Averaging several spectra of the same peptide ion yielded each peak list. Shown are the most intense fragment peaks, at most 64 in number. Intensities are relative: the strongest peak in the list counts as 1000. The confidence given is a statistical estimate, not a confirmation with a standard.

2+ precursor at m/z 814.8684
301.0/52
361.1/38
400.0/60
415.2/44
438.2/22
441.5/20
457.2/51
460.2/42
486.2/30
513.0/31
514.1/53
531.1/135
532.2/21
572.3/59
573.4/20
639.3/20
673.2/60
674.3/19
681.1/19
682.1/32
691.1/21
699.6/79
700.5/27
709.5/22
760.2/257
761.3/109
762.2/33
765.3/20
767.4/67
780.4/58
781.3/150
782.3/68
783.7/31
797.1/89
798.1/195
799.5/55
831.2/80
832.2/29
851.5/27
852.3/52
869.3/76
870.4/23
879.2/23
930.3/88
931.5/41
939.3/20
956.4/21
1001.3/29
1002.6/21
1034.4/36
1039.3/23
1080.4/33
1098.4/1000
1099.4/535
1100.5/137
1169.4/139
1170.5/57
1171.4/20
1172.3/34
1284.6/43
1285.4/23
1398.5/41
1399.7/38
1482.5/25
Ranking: {"VMNDAPAVASTDYM(ox)K": 0.99}
Modifications: oxidation on M14
Molecular formula: C68H109N17O25S2
Monoisotopic mass: 1627.7222 Da
Intensity explained: 76%
Fragment matches: 457.2: y(3), 673.2: y(5), 760.2: y(6), 831.2: y(7), 930.3: y(8), 1001.3: y(9), 1098.4: y(10), 1169.4: y(11), 1284.6: y(12), 1398.5: y(13), 460.2: b(4), 531.1: b(5), 798.1: b(8), 869.3: b(9), 956.4: b(10), 1172.3: b(12), 1482.5: b(14), 1080.4: y(10)-18, 514.1: b(5)-17, 681.1: b(7)-18, 682.1: b(7)-17, 780.4: b(8)-18, 781.3: b(8)-17, 852.3: b(9)-17, 939.3: b(10)-17, 1039.3: b(11)-18, 532.2: b(5) isotope, 674.3: y(5) isotope, 761.3: y(6) isotope, 782.3: b(8)-17 isotope, 832.2: y(7) isotope, 870.4: b(9) isotope, 1099.4: y(10) isotope, 1170.5: y(11) isotope, 1285.4: y(12) isotope, 1399.7: y(13) isotope

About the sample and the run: This sample is of Escherichia coli origin. The experiment used CID for fragmentation. The fragment scans are low resolution (about ±0.5 m/z).